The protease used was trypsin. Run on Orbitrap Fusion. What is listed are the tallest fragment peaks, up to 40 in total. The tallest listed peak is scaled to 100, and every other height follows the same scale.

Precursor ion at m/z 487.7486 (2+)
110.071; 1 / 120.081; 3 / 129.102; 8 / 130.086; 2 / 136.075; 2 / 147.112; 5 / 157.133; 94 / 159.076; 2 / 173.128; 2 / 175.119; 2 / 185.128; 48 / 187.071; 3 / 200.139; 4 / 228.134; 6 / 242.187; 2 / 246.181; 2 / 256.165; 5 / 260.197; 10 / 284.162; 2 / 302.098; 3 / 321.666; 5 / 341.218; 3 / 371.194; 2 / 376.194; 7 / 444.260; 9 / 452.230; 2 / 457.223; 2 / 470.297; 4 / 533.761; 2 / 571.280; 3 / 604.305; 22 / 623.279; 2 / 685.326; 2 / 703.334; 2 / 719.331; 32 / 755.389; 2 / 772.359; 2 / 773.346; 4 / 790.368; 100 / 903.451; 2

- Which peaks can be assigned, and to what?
  376.194 y3+ +RNS; 604.305 y5+ +DI; 719.331 y6+ +D; 790.368 y7+ +A; 903.451 y8+ +L; 452.230 y8++; 185.128 b2+ +AL; 256.165 b3+ +A; 371.194 b4+ +D; 772.359 y7-H2O+; 773.346 y7-NH3+; 157.133 a2+; 159.076 internal AD-CO; 187.071 internal AD; 302.098 internal ADD

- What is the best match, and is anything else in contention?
  ALADDIRNS (secure)